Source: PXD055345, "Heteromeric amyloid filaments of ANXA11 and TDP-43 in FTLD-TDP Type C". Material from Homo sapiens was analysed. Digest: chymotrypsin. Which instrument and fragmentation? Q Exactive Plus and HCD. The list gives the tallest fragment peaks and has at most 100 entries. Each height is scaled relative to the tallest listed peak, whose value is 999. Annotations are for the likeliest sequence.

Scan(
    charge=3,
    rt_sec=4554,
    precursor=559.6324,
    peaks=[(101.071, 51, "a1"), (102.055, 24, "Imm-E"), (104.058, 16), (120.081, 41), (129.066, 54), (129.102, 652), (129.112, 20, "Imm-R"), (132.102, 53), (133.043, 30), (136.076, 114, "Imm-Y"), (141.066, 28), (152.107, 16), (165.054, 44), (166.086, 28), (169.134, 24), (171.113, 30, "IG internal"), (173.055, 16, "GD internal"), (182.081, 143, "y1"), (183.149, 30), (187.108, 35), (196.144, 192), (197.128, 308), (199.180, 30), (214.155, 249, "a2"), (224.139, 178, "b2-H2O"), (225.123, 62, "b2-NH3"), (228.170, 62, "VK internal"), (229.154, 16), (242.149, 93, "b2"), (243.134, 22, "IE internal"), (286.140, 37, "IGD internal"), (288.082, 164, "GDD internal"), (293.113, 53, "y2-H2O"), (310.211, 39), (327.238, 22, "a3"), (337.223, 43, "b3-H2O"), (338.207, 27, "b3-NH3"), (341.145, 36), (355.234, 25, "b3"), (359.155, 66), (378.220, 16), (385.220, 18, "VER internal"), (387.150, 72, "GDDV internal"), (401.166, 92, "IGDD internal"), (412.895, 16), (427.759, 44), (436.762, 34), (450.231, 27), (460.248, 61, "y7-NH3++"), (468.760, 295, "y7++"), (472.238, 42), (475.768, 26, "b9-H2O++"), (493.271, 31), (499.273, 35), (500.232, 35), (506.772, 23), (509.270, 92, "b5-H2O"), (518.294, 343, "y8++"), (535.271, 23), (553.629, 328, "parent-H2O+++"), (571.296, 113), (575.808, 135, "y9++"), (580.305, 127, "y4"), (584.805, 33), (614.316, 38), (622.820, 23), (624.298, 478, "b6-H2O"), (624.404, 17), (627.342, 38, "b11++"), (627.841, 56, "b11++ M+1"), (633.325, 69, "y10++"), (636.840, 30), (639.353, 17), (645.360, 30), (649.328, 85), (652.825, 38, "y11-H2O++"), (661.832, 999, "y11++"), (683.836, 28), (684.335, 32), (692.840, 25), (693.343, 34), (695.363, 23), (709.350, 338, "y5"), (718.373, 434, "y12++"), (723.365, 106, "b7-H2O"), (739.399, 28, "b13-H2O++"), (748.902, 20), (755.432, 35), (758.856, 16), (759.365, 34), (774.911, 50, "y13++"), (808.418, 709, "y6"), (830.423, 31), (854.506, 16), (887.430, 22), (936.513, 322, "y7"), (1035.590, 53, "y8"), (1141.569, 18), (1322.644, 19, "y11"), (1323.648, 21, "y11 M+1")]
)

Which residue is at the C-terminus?
It is tyrosine (Y).

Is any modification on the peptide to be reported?
No, there is none to report.

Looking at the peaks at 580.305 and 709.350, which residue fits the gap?
Gap of 129.045 observed, consistent with residue mass 129.043 for glutamate (E).

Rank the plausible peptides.
QLIGDDVKVERIEY (0.99)

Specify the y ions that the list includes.
y1, y4, y5, y6, y7, y8, y9, y10, y11, y12 and y13.

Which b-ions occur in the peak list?
b2, b3 and b11.

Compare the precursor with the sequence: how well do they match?
Taking 559.6333 as the calculated m/z, the error equals -1.6 ppm.

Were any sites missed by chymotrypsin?
missed=1; after L2.